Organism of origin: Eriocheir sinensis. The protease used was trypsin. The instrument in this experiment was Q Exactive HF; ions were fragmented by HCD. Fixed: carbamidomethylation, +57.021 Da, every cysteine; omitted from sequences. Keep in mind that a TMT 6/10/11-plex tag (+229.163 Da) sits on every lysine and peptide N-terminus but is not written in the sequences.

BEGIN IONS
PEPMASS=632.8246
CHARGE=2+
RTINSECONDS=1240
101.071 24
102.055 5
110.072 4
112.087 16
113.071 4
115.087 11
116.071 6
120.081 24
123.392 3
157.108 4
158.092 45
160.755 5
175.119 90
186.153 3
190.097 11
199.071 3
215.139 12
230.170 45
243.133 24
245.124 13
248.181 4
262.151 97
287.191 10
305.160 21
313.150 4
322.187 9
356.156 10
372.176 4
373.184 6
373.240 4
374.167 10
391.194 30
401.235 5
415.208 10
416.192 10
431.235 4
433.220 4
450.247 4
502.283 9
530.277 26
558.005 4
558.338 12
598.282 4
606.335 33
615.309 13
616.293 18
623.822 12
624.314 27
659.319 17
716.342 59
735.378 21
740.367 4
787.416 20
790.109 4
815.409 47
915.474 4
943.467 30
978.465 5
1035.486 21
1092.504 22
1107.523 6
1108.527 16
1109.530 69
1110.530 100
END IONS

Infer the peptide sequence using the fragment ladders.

Charge 2+ and m/z 632.8246 put the neutral mass of the precursor at 1263.635 Da.

The y-ion series, read from the C-terminus, with a start of 19.018 (water plus a proton):
y1 175.119: +156.101 = R
y2 322.187: +147.068 = F
y3 450.247: +128.060 = Q
y 606.335: +156.088 = a gap (could be R, or G + V, in either order)
y 735.378: +129.043 = E
y 978.465: +243.087 = a gap (could be D + Q, or E + N, or G + W, in either order)
Subtract the last y ion from the whole peptide (MH+): 286.18 = G with the terminal +229.16

b series from the N-terminal end, starting value H+ (1.007):
b1 287.191: +286.184 = G with the terminal +229.16
b2 401.235: +114.044 = N
b3 530.277: +129.042 = E
b4 659.319: +129.042 = E
b5 716.342: +57.023 = G
b6 815.409: +99.067 = V
b7 943.467: +128.058 = Q
From the last b ion to the whole peptide (MH+, less water): 303.16 = a gap (could be F + R, in either order)

The matched peptide is GNEEGVQFR, calculated mass 1263.641 Da.

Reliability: 0.99
Matched peaks: 175.119 = y1, 322.187 = y2, 450.247 = y3, 606.335 = y5, 735.378 = y6, 978.465 = y8, 287.191 = b1, 401.235 = b2, 530.277 = b3, 659.319 = b4, 716.342 = b5, 815.409 = b6, 943.467 = b7, 157.108 = y1-H2O, 158.092 = y1-NH3, 305.160 = y2-NH3, 433.220 = y3-NH3, 373.240 = a2, 502.283 = a3, 787.416 = a6, 915.474 = a7, 623.822 = parent-H2O++, 624.314 = parent-NH3++, 101.071 = immonium Q, 102.055 = immonium E, 112.087 = immonium R-NH3, 120.081 = immonium F, 230.170 = tag ion